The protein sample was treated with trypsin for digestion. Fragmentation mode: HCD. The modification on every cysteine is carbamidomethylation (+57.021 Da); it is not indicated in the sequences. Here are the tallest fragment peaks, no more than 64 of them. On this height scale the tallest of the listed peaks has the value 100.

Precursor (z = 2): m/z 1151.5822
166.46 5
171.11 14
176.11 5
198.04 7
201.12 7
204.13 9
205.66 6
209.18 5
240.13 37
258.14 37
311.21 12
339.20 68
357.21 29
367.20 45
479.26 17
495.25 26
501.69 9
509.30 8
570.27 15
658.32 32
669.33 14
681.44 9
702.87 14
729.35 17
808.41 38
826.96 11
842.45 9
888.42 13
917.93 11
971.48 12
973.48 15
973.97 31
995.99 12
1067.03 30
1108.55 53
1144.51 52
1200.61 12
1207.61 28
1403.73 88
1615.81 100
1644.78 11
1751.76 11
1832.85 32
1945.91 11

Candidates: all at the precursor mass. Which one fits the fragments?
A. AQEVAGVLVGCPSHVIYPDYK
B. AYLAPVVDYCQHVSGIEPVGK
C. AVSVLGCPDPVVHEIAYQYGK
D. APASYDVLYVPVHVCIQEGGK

C.

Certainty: very high
Peak annotations:
171.11 → b2
204.13 → y2
240.13 → b3-H2O
258.14 → b3
339.20 → b4-H2O
357.21 → b4
367.20 → y3
479.26 → internal-VHEI
495.25 → y4
509.30 → b6-H2O
658.32 → y5
669.33 → b7-H2O
729.35 → y6
808.41 → y14++
842.45 → y7
888.42 → y15++
971.48 → y8
973.48 → y17++
1108.55 → y9
1207.61 → y10
1403.73 → y12
1615.81 → y14
1832.85 → y16
1945.91 → y17